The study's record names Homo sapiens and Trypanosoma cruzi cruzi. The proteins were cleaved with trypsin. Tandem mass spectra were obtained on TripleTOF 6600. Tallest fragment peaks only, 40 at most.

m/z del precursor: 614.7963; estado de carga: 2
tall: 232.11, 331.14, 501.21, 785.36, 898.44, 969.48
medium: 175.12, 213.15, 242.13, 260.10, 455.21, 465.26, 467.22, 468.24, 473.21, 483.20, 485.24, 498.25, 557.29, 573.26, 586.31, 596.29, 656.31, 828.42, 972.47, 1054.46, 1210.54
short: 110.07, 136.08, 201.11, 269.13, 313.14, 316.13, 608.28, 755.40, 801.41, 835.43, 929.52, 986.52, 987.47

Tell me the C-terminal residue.
Arginine (R).

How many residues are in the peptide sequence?
Number of residues: 11.

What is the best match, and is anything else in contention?
C(+57.02)VALEASGEHR (90%)

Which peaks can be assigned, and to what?
969.48 [y9] | 785.36 [y7] | 898.44 [y8] | 232.11 [a2] | 331.14 [b3] | 1054.46 [b10] | 656.31 [y6] | 498.25 [y4] | 573.26 [b5] | 260.10 [b2] | 485.24 [y9^2+] | 175.12 [y1] | 110.07 [immonium H]

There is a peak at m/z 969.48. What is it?
m/z 969.48 is assigned as y9, that is, the last 9 residues (ALEASGEHR), charge 1+.